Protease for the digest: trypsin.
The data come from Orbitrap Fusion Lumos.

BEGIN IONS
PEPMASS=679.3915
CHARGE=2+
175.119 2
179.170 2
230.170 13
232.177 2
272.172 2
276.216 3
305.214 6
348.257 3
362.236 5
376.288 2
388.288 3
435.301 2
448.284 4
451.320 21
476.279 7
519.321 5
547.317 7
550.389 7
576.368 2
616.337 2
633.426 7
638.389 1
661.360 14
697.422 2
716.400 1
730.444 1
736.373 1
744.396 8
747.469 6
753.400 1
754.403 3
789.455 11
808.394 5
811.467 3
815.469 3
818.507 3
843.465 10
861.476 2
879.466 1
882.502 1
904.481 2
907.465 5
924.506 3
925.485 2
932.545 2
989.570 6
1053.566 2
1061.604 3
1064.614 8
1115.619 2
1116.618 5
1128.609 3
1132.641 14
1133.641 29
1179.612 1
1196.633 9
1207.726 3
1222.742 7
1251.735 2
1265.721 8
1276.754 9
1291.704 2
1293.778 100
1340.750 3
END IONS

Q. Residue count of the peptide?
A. A total of 7 residues.

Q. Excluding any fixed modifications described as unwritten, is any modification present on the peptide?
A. Reportable modification: yes; a TMTpro tag on the N-terminus, oxidation on M5 and a TMTpro tag on K7.

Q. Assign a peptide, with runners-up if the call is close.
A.
1. (tmtpro)-GNANM(ox)VK(tmtpro) (almost certain, 99%)

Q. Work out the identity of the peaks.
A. 451.32 [y1+]; 661.36 [b4+]; 843.47 [b6-CH4SO+]; 744.40 [b5-CH4SO+]; 476.28 [b2+]; 633.43 [y3-CH4SO+]; 547.32 [b3+]; 550.39 [y2+]; 305.21 [whole tag]; 747.47 [y4-CH4SO+]; 362.24 [b1+]; 808.39 [b5+]; 907.47 [b6+]; 519.32 [a3+]; 448.28 [a2+]; 818.51 [y5-CH4SO+]; 811.47 [y4+]; 932.55 [y6-CH4SO+]; 697.42 [y3+]; 882.50 [y5+]; 879.47 [a6+]

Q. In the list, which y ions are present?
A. y1, y2, y3, y4 and y5.

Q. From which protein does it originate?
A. Ankyrin-3 (Ank3, G5E8K5), residues 262 to 268.

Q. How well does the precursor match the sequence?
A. theoretical_mz=679.3913; error=+0.3 ppm.